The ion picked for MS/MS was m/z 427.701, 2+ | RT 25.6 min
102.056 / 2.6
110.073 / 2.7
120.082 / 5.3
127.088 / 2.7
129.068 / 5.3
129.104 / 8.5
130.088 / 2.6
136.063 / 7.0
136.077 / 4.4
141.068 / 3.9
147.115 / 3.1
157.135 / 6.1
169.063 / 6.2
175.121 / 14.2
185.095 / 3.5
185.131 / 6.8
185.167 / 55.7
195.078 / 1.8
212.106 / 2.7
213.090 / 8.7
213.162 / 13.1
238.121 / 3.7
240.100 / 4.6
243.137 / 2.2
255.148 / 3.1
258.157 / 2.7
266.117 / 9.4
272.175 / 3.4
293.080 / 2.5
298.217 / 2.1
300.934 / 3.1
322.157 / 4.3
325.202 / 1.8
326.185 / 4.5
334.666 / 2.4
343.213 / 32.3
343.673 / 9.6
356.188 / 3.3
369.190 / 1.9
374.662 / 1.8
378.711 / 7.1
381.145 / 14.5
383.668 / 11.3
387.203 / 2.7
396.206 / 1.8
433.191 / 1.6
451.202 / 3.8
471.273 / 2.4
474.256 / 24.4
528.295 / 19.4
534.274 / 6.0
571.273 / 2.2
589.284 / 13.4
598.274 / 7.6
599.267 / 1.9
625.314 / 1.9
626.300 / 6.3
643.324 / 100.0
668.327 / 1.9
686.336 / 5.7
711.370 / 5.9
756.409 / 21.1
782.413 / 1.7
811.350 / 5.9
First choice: AN[Ammonia-loss]PDMPAR (75%)
Precursor neutral mass: 853.387 Da
Fragment matches:
102.056 / 2.6 (?)
110.073 / 2.7 (?)
120.082 / 5.3 (?)
127.088 / 2.7 (?)
129.068 / 5.3 (?)
129.104 / 8.5 (?)
130.088 / 2.6 (?)
136.063 / 7.0 (?)
136.077 / 4.4 (?)
141.068 / 3.9 (a2)
147.115 / 3.1 (?)
157.135 / 6.1 (?)
169.063 / 6.2 (b2)
175.121 / 14.2 (y1)
185.095 / 3.5 (?)
185.131 / 6.8 (?)
185.167 / 55.7 (?)
195.078 / 1.8 (?)
212.106 / 2.7 (?)
213.090 / 8.7 (?)
213.162 / 13.1 (?)
238.121 / 3.7 (a3)
240.100 / 4.6 (?)
243.137 / 2.2 (?)
255.148 / 3.1 (?)
258.157 / 2.7 (?)
266.117 / 9.4 (b3)
272.175 / 3.4 (?)
293.080 / 2.5 (?)
298.217 / 2.1 (?)
300.934 / 3.1 (?)
322.157 / 4.3 (?)
325.202 / 1.8 (y3-H2O)
326.185 / 4.5 (y3-NH3)
334.666 / 2.4 (y6-H2O^2+)
343.213 / 32.3 (y3)
343.673 / 9.6 (y6^2+)
356.188 / 3.3 (?)
369.190 / 1.9 (?)
374.662 / 1.8 (?)
378.711 / 7.1 (?)
381.145 / 14.5 (b4)
383.668 / 11.3 (y7-NH3^2+)
387.203 / 2.7 (?)
396.206 / 1.8 (?)
433.191 / 1.6 (?)
451.202 / 3.8 (?)
471.273 / 2.4 (?)
474.256 / 24.4 (y4)
528.295 / 19.4 (?)
534.274 / 6.0 (?)
571.273 / 2.2 (y5-H2O)
589.284 / 13.4 (y5)
598.274 / 7.6 (?)
599.267 / 1.9 (?)
625.314 / 1.9 (?)
626.300 / 6.3 (?)
643.324 / 100.0 (?)
668.327 / 1.9 (y6-H2O)
686.336 / 5.7 (y6)
711.370 / 5.9 (?)
756.409 / 21.1 (?)
782.413 / 1.7 (?)
811.350 / 5.9 (?)

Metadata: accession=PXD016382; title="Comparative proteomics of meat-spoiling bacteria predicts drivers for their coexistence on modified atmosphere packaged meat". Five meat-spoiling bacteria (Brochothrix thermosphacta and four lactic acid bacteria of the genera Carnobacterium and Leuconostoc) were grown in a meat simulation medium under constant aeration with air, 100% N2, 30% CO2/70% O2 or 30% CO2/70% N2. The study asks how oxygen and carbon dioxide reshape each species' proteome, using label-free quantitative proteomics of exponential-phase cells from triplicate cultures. Sample details: material: bacterial cells; medium: meat simulation medium; time: exponential growth phase. Digestion: trypsin. These are HCD spectra acquired on Q Exactive HF-X.